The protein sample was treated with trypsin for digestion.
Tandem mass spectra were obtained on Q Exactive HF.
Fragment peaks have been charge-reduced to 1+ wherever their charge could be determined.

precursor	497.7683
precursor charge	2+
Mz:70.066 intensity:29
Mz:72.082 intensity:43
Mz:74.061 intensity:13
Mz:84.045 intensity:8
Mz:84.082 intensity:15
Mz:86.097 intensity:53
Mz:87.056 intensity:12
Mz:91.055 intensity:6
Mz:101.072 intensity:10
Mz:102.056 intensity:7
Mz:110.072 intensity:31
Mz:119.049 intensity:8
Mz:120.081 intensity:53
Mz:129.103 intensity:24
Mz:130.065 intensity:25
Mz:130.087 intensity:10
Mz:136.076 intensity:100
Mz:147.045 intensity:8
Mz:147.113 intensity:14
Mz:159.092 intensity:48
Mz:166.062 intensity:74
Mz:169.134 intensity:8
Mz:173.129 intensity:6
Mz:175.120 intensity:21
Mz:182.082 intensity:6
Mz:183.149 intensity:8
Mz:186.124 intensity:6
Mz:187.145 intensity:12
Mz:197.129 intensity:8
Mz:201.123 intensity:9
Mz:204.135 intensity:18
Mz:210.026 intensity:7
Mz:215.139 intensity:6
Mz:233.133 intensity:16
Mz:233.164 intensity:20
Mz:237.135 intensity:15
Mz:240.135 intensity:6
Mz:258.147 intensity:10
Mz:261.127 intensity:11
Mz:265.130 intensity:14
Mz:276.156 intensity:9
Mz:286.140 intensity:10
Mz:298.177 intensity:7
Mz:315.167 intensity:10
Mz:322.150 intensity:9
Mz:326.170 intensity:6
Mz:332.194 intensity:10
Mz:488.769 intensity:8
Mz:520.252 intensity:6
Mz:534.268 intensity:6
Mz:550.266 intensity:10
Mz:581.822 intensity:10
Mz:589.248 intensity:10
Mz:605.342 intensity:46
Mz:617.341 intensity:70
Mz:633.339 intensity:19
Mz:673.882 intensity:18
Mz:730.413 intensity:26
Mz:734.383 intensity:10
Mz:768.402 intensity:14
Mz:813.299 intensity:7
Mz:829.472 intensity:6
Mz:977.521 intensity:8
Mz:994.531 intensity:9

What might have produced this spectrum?
  [+27.9949]-HVGLDIQGK | fairly confident

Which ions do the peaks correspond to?
72.08: imm(V) | 84.05: imm(Q-NH3) | 84.08: imm(K-NH3) | 86.10: imm(L/I) | 101.07: imm(Q) | 110.07: imm(H) | 129.10: y1-H2O | 130.09: y1-NH3 | 147.11: y1 | 166.06: b1 | 186.12: y2-H2O | 204.14: y2 | 237.14: a2 | 265.13: b2 | 286.14: int(GLD) | 315.17: y3-NH3 | 322.15: b3 | 332.19: y3 | 488.77: precursor-H2O^2 | 550.27: b5 | 730.41: y7 | 829.47: y8 | 994.53: precursor

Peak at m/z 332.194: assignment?
At m/z 332.194 the ion is y3, which denotes the last 3 residues (QGK), charge 1+.

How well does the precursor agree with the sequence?
Error in ppm: -2.3 (calculated m/z 497.7694).

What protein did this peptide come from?
Isocitrate dehydrogenase [NAD] subunit 1, mitochondrial (SMACR_01458, A0A8S8ZN47), residues 310 to 318.